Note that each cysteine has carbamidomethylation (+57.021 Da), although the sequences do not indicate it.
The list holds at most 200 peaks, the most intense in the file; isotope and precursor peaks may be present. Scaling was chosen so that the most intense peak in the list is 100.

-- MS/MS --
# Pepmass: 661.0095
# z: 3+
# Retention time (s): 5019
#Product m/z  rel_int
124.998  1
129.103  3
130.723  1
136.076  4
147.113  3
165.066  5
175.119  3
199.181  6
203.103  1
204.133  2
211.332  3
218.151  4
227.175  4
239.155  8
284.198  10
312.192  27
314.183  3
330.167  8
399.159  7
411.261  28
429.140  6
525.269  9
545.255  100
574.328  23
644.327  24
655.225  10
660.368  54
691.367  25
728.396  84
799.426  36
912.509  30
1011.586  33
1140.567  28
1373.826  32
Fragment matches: {"147.11": "y1", "218.15": "y2", "545.26": "y5", "644.33": "y6", "227.18": "b2", "691.37": "b6", "129.10": "y1-H2O", "199.18": "a2", "330.17": "int(LES)", "136.08": "Y immonium"}
Sequences that fit:
1. LLYETALLESGFVPDDAK (90%)
Theoretical neutral mass: 1980.0092 Da
Precursor mass error: -1.3 ppm
Matched intensity: 29%
Backbone bonds with an ion: 6 of 17
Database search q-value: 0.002
Species: Chlamydomonas reinhardtii
Neutral mass: 1980.007 Da
Order taken from the database: Y3-A6, L7-F12, P14-D16

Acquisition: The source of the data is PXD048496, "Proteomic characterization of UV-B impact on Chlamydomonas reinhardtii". The sample was prepared from Chlamydomonas reinhardtii. Experimental condition: material: cells, membrane-enriched pellet; treatment: control (UV-B blocked); time: 16 h; medium: High Salt Medium. Proteins were subjected to digestion with trypsin. The mass spectrometer was Q Exactive HF.